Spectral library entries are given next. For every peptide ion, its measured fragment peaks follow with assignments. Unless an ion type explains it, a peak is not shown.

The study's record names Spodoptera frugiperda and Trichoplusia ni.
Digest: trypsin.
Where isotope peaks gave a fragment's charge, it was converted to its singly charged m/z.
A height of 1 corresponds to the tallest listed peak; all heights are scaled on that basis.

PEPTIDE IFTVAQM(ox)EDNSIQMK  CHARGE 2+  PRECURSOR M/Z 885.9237
120.081: 0.220 (imm(F)) | 130.086: 0.108 (y1-NH3) | 233.165: 0.720 (a2) | 261.159: 0.818 (b2) | 272.162: 0.207 (internal TVA) | 344.199: 0.895 (b3-H2O)
362.209: 0.745 (b3) | 388.202: 0.282 (y3-H2O) | 406.214: 0.232 (y3) | 519.295: 0.154 (y4) | 606.329: 0.241 (y5) | 835.392: 0.257 (y7)
964.437: 0.195 (y8) | 1047.481: 0.538 (y9-CH4SO) | 1111.483: 1.000 (y9) | 1175.534: 0.167 (y10-CH4SO) | 1222.491: 0.191 (y10-NH3) | 1239.545: 0.264 (y10)
1246.576: 0.796 (y11-CH4SO) | 1310.574: 0.839 (y11)
Confidence in the match: very strong